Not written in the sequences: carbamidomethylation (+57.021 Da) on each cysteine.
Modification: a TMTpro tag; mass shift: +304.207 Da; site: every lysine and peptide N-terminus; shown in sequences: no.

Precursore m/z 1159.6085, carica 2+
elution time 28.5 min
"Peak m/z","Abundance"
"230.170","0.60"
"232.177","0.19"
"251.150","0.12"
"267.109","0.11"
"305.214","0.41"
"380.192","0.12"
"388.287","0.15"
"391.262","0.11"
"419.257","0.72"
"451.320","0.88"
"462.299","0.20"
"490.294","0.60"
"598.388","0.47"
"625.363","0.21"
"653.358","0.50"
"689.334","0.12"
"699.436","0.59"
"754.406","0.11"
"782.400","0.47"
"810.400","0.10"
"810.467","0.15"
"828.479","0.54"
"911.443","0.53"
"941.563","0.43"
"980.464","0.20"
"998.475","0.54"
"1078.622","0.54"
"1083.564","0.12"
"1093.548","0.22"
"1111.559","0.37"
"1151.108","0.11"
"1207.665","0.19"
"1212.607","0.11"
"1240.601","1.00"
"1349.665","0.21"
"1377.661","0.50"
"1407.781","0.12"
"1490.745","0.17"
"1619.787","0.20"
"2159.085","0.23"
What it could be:
- NAYEESLEHLETFK, 0.99
Modifications: only the fixed ones | Molecular formula: C92[13C]14H162N20[15N]4O33 | Theoretical neutral mass: 2317.2087 Da | Mass error: -2.7 ppm | Share of listed intensity explained: 91% | Backbone bonds with an ion: 13 of 13 | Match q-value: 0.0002 | Measured neutral mass: 2317.202 Da
Assignments:
mz,ion
1240.60,b8
451.32,y1
419.26,b1
490.29,b2
699.44,y3
828.48,y4
1078.62,y6
998.48,b6
911.44,b5
1377.66,b9
653.36,b3
598.39,y2
782.40,b4
941.56,y5
305.21,cleaved tag
1111.56,b7
1093.55,b7-H2O
1349.67,a9
625.36,a3
980.46,b6-H2O
462.30,a2
1619.79,b11
1207.67,y7
1490.75,b10
810.47,y4-H2O
1407.78,y9
689.33,b9^2
251.15,int HL
1083.56,a7
380.19,int LEH
267.11,int EH
1151.11,precursor-NH3^2
754.41,a4
391.26,a1
1212.61,a8
810.40,b11^2

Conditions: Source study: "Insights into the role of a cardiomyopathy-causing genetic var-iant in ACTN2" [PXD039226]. This sample is of Mus musculus origin. Sample conditions: strain: C57BL/6J; material: embryonic heart ventricle; time: embryonic day 15.5; multiplexed genotypes: wild type and homozygous Actn2 p.Met228Thr (6 each). Cleaved with trypsin. Mass spectrometer: Q Exactive HF.